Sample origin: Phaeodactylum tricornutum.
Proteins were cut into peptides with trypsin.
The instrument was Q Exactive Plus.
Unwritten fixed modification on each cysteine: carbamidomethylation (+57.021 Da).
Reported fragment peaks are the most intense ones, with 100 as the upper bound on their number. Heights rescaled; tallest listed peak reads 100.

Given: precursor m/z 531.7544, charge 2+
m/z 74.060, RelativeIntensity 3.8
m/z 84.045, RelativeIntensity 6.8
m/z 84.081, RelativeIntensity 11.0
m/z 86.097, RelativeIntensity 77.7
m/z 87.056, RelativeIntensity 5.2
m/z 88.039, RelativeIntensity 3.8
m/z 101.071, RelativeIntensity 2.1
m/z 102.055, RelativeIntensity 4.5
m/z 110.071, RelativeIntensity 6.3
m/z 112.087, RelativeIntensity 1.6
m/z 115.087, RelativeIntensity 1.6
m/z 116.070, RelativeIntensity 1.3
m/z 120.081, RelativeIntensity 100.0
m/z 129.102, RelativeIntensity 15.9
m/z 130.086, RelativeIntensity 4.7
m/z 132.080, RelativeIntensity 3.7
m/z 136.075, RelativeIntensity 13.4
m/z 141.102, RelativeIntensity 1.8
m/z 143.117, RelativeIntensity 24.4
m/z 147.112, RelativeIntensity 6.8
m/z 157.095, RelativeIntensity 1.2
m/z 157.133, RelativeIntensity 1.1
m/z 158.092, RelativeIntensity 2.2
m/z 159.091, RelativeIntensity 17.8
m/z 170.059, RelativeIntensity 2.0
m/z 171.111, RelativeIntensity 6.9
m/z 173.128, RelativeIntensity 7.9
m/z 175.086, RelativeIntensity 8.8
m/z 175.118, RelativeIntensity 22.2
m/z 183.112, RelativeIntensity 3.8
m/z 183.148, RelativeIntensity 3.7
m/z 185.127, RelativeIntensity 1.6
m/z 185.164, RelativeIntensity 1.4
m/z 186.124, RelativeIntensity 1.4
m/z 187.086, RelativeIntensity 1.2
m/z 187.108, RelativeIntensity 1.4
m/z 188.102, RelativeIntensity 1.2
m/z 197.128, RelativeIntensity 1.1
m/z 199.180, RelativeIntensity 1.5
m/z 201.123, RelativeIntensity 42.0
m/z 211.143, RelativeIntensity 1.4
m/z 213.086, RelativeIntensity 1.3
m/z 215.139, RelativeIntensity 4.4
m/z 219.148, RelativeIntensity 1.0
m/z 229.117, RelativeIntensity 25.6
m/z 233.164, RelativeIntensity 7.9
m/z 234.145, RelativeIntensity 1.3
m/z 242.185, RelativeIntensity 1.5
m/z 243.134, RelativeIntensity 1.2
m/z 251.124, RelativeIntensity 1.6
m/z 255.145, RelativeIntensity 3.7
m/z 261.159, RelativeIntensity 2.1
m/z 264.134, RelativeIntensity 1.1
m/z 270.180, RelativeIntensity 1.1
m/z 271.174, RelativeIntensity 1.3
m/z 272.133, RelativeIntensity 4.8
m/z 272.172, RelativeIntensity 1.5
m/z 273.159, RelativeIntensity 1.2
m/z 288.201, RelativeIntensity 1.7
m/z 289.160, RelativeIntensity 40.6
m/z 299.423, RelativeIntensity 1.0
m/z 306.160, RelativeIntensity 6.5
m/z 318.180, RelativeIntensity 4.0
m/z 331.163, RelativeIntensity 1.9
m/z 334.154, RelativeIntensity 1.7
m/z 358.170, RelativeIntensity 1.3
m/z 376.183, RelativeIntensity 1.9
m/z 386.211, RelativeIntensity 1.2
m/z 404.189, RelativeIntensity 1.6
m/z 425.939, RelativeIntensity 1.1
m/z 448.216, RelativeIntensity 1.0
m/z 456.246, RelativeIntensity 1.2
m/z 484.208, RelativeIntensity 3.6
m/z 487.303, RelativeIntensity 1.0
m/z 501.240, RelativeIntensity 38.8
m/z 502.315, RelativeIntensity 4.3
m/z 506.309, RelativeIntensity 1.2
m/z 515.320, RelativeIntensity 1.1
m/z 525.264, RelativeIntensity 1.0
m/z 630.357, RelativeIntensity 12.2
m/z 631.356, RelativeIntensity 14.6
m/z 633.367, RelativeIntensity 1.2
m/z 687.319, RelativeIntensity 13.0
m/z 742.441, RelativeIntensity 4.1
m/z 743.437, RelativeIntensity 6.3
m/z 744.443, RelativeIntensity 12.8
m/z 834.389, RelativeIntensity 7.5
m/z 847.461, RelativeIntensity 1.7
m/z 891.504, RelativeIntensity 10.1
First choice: DLFWPDNR
Confidence: 99%
Elemental formula: C49H67N13O14; Calculated mass: 1061.4930 Da; Precursor mass error: +1.1 ppm; Intensity explained: 62%; Bond coverage: 6 of 7; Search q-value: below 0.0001; Protein match: Uncharacterized protein (PHATRDRAFT_49218, B7G9V4); Location: 109-116; Species: Phaeodactylum tricornutum; Observed mass: 1061.494 Da; Order not fixed by the main ion series: D1-L2
Ion assignments:
Imm-L/I	86.097
Imm-N	87.056
a1+	88.039
Imm-R-NH3	112.087
Imm-F	120.081
y1-NH3+	158.092
Imm-W	159.091
y1+	175.118
a2+	201.123
int(PD)	213.086
b2+	229.117
int(LF-CO)	233.164
y4++	251.124
int(LF)	261.159
y2-NH3+	272.133
y2+	289.160
int(FW-CO)	306.160
int(FW)	334.154
b3-H2O+	358.170
b3+	376.183
y3+	404.189
y4-NH3+	484.208
y4+	501.240
y5+	687.319
y6+	834.389